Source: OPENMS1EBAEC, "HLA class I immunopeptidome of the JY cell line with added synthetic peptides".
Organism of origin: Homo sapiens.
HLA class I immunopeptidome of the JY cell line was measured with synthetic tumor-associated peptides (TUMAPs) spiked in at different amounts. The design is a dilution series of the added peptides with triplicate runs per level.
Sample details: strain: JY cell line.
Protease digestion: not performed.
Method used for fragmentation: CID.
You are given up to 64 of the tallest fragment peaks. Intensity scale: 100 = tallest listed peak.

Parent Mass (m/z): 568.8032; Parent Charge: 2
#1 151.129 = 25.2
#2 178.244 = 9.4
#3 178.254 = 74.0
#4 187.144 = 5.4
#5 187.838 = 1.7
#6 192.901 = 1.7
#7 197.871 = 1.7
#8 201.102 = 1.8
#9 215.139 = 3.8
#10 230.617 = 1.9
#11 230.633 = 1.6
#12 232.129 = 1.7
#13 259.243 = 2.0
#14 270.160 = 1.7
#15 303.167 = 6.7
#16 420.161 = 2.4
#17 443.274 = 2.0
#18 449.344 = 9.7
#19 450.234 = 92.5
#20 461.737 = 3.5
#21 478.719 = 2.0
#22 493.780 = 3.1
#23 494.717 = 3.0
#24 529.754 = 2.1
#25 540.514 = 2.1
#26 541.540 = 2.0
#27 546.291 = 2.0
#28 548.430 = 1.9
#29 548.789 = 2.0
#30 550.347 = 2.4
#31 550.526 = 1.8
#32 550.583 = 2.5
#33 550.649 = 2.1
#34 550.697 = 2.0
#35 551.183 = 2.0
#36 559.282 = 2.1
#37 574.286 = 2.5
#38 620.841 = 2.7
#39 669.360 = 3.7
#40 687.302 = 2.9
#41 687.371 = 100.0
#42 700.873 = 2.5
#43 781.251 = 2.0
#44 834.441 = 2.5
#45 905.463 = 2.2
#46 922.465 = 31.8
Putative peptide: TIPDFIFANV - high, 99%
Molecular formula: C55H81N11O15
Theoretical neutral mass: 1135.5914 Da
Intensity explained: 58%
Bond coverage: 5 of 9
Species: Homo sapiens
Neutral mass: 1135.592 Da
Residues the ladder does not order: T1-I2, P3-F5, N9-V10
Assigned peaks:
232.129	y2
303.167	y3
450.234	y4
922.465	y8
215.139	b2
574.286	b5
687.371	b6
834.441	b7
546.291	y5-NH3
669.360	b6-H2O
187.144	a2